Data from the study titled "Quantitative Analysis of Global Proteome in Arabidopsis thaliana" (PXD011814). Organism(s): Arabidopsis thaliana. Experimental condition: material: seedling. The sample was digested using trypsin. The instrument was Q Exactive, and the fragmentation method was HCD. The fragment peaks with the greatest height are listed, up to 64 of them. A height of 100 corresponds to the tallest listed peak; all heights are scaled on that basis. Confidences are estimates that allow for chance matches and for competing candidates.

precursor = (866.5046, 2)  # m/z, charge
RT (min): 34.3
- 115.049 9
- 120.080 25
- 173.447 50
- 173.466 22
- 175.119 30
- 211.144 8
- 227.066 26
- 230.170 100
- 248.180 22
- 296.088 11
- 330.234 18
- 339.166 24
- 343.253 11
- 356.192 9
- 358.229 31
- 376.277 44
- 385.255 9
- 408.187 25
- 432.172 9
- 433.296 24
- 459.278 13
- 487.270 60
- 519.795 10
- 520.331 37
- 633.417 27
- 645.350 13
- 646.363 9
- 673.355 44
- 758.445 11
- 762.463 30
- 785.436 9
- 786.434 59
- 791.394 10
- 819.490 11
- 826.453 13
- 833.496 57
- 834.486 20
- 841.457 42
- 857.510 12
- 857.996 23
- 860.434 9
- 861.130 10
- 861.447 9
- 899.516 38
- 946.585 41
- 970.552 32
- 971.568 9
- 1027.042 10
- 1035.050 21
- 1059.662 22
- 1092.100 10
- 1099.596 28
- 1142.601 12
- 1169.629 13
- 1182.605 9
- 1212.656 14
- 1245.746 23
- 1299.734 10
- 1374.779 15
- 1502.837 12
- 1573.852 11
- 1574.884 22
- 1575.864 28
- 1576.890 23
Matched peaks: 230.170 tag ion, 330.234 a1, 358.229 b1, 376.277 y1, 433.296 y2, 459.278 a2, 487.270 b2, 520.331 y3, 633.417 y4, 645.350 a3, 673.355 b3, 758.445 a4, 762.463 y5, 786.434 b4, 833.496 y6, 857.510 precursor-H2O++, 857.996 precursor-NH3++, 899.516 b5, 946.585 y7, 970.552 b6, 1059.662 y8, 1099.596 b7, 1245.746 y9, 1299.734 b9, 1374.779 y10
Sequences that fit:
1) (tmt)-QEWLLAELSGK(tmt) (99%)
Error: -1.5 ppm; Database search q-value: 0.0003; Observed mass: 1730.995 Da